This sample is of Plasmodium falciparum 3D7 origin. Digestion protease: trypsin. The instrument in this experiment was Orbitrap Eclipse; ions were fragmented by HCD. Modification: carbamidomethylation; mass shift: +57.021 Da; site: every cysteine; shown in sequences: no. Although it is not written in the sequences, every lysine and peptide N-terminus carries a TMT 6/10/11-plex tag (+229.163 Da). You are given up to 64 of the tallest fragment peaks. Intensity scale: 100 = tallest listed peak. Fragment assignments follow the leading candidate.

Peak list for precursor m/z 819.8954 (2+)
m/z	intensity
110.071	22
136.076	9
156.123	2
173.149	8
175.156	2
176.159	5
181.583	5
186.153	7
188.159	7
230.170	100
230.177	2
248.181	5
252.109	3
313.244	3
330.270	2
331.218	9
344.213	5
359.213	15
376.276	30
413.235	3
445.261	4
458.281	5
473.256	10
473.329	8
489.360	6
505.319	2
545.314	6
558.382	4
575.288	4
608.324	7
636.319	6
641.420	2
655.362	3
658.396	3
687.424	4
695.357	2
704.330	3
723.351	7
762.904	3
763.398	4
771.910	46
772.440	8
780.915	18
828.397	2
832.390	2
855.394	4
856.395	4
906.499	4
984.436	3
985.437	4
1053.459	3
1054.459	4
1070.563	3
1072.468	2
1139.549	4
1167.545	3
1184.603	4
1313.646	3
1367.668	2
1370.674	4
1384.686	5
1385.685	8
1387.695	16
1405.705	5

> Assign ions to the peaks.
376.28 -> y1 +K; 489.36 -> y2 +L; 359.21 -> b1 +E; 473.26 -> b2 +N; 636.32 -> b3 +Y; 723.35 -> b4 +S; 558.38 -> y3-H3PO4; 687.42 -> y4-H3PO4; 344.21 -> y4-H3PO4++; 331.22 -> a1; 445.26 -> a2; 608.32 -> a3; 695.36 -> a4; 136.08 -> immonium Y; 230.17 -> cleaved tag

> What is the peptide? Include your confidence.
ENYSMES(+79.97)LK
Est. probability: 99%
Competing matches: none

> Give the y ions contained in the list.
y1 and y2.

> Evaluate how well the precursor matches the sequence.
theoretical_mz=819.8962; error=-0.9 ppm.